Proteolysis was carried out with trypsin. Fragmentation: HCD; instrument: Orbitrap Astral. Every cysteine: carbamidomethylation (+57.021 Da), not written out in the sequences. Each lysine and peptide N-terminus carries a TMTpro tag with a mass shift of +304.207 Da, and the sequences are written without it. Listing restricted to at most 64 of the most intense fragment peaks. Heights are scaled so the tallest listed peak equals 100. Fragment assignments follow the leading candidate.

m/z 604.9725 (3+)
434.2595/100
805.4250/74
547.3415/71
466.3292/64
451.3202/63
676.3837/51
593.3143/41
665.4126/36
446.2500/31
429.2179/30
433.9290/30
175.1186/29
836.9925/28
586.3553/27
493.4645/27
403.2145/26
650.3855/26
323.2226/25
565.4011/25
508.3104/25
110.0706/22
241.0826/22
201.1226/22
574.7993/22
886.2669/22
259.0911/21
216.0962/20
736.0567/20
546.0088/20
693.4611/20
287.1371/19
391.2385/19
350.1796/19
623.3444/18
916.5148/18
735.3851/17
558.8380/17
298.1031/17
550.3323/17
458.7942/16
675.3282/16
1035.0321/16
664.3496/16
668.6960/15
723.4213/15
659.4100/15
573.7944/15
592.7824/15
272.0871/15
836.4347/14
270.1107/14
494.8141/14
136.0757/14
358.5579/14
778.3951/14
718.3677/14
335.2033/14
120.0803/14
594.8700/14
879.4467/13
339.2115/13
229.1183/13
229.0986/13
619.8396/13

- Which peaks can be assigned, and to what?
  - y1 +R, 175.1186
- y3 +NR(+0.98), 446.2500
- y4 +F, 593.3143
- y5 +A, 664.3496
- y6 +N, 778.3951
- y7 +T, 879.4467
- b1 +E, 434.2595
- b2 +L, 547.3415
- b3 +E, 676.3837
- b4 +E, 805.4250
- y3-17, 429.2179
- int TNA, 287.1371
- F immonium, 120.0803

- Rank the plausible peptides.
  ELEEETNAFNR(+0.98)R (99%)

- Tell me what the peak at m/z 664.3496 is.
  The m/z 664.3496 peak is y5, meaning the last 5 residues (AFNRR), charge 1+.

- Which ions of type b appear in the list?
  b1, b2, b3 and b4.